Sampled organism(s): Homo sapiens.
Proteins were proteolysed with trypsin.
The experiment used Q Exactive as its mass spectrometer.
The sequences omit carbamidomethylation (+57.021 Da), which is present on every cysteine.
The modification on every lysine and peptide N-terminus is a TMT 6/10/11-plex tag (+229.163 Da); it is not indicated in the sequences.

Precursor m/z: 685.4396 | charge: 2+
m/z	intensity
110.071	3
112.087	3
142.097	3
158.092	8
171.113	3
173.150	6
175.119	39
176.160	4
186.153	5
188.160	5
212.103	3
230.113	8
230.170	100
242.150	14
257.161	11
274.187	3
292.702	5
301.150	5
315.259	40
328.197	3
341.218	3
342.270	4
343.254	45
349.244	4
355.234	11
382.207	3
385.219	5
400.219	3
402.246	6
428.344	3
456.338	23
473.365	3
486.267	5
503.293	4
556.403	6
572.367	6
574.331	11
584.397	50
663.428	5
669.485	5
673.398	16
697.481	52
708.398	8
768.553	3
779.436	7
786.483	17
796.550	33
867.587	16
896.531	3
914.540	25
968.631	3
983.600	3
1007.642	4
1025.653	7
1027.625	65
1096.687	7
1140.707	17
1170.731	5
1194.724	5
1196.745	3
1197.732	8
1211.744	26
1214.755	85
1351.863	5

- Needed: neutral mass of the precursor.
  1368.865 Da, the result of (m/z minus 1.00728) times 2.

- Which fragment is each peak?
  175.12 -> y1 +R, 274.19 -> y2 +V, 402.25 -> y4 +GA, 503.29 -> y5 +T, 574.33 -> y6 +A, 673.40 -> y7 +V, 786.48 -> y8 +L, 914.54 -> y9 +Q, 1027.63 -> y10 +L, 343.25 -> b1 +I, 456.34 -> b2 +L, 584.40 -> b3 +Q, 697.48 -> b4 +L, 796.55 -> b5 +V, 867.59 -> b6 +A, 968.63 -> b7 +T, 1025.65 -> b8 +G, 1096.69 -> b9 +A, 158.09 -> y1-NH3, 257.16 -> y2-NH3, 328.20 -> y3-NH3, 385.22 -> y4-NH3, 486.27 -> y5-NH3, 896.53 -> y9-H2O, 1007.64 -> b8-H2O, 315.26 -> a1, 428.34 -> a2, 556.40 -> a3, 669.49 -> a4, 768.55 -> a5, 171.11 -> int VA, 212.10 -> int ATG-H2O, 230.11 -> int ATG, 242.15 -> int LQ, 301.15 -> int ATGA, 341.22 -> int QLV, 355.23 -> int LQL, 112.09 -> R-NH3 immonium, 230.17 -> tag ion

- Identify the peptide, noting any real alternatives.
  ILQLVATGAVR
Reliability: confident
Alternatives: nothing close